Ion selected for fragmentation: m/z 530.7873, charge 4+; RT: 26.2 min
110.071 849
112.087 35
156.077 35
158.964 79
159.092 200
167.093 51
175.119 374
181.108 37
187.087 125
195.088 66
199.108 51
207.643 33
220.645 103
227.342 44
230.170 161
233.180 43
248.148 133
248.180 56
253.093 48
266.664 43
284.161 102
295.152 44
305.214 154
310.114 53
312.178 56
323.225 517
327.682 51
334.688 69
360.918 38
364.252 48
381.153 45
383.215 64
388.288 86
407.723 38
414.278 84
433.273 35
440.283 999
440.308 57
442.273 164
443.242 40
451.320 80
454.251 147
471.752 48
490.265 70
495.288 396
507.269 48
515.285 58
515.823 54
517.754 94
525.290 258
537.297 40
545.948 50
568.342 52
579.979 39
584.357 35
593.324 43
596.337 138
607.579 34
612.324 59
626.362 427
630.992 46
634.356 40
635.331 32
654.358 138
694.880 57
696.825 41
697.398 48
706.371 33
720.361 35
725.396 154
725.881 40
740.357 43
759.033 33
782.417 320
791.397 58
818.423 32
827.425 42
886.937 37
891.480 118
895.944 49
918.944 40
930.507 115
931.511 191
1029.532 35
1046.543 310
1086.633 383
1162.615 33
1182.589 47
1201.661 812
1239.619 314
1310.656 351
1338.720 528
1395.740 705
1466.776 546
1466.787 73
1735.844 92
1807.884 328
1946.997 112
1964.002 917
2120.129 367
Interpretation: [TMTpro]-YWAGHDK[TMTpro]EAAAHR
Confidence in the match: secure, 99%
Elemental formula: C83[13C]14H144N24[15N]4O25 | Monoisotopic mass: 2119.1209 Da | Precursor mass error: -0.4 ppm | Intensity explained: 53% | Taxon: Rattus norvegicus | Measured neutral mass: 2119.120 Da | Residues whose order the peaks leave open: Y1-W2, K7-E8
Identified fragments:
110.07  H immonium
112.09  R-NH3 immonium
159.09  W immonium
167.09  int. GH-CO
175.12  y1
195.09  int. GH
253.09  int. HD
295.15  y2-NH3
305.21  whole tag
310.11  int. GHD
312.18  y2
381.15  int. AGHD
383.22  y3
440.28  a1
454.25  y4
517.75  b6++
525.29  y5
579.98  b10+++
626.36  a2
654.36  b2
697.40  a3
725.40  b3
782.42  b4
818.42  y12-NH3++
1086.63  y7
1201.66  y8
1338.72  y9
1395.74  y10
1466.78  y11
2120.13  precursor

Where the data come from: The origin of the sample is Rattus norvegicus. Sample conditions: material: hippocampus; time: young adult (8 weeks old at start); tmt mix: ethanol gavage and water gavage rats; fraction: 10. Proteins were cut into peptides with trypsin. Data were collected on Q Exactive HF.